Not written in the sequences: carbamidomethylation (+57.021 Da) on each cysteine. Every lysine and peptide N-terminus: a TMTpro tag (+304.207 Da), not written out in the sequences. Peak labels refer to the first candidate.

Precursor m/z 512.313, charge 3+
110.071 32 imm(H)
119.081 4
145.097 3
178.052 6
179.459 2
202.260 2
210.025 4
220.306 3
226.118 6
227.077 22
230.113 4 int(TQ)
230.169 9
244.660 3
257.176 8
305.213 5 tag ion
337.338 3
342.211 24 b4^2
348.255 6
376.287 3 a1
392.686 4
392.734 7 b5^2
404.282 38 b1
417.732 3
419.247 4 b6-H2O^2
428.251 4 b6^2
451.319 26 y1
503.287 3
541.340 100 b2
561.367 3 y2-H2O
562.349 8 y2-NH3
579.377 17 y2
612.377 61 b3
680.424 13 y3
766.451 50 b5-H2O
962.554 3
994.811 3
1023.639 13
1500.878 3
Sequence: VHAATATQK
Estimated probability: 99%
Mods: only the fixed ones
Monoisotopic mass: 1533.9124 Da
Matched intensity: 78%
Peptide ends: one end was not made by the enzyme
Stretches of unproven order: none

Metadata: The digestion used trypsin. Instrument: Orbitrap Exploris 480. Charge deconvolution was applied to those fragments whose charge was readable.